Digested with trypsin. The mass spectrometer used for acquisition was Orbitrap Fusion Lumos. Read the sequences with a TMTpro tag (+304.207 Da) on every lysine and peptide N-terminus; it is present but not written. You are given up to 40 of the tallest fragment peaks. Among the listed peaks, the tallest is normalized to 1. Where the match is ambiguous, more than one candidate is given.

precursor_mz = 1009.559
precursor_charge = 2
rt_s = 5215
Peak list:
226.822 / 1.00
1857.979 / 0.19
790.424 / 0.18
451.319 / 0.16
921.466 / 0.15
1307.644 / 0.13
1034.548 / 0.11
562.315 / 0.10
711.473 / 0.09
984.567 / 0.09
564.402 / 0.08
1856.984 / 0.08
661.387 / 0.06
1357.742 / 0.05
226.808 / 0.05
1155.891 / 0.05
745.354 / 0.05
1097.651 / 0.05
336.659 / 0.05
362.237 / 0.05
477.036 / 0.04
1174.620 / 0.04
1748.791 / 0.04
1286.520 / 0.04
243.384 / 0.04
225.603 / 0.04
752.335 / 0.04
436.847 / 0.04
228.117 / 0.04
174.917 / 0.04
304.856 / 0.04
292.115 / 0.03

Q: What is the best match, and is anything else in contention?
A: GAEVEMLSADFLK
Posterior probability: 0.99

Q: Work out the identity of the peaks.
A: {"b5+": 790.424, "y1+": 451.319, "b6+": 921.466, "b10+": 1307.644, "b7+": 1034.548, "b3+": 562.315, "y3+": 711.473, "y6+": 984.567, "y2+": 564.402, "b4+": 661.387, "y9+": 1357.742, "y7+": 1097.651, "b1+": 362.237}